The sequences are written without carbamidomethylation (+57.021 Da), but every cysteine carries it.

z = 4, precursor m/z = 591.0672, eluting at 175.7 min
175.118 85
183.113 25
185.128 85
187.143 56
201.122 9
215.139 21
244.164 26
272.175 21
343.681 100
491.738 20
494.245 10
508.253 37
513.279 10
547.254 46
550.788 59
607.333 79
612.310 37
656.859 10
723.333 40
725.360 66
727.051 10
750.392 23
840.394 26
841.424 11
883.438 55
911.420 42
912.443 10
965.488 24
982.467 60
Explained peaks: 175.118 is y(1), 725.360 is y(6), 840.394 is y(7), 982.467 is y(9), 491.738 is y(9) 2+, 612.310 is y(11) 2+, 185.128 is b(2), 513.279 is b(10) 2+, 547.254 is y(10)-NH3 2+
Matches:
  LAAEQAKLEAILQAADGHNLER [90%]
Formula: C101H169N31O34 | Matched intensity: 39% | Bond coverage: 7 of 21 | Organism: Pseudomonas putida | Precursor neutral mass: 2360.240 Da

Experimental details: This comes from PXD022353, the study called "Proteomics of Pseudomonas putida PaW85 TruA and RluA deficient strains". The sample is from Pseudomonas putida KT2440. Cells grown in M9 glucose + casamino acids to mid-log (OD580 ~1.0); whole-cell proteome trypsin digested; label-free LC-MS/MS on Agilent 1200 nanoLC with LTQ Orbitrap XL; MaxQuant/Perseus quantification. The enzyme used for digestion was trypsin. The spectra were recorded on LTQ Orbitrap XL.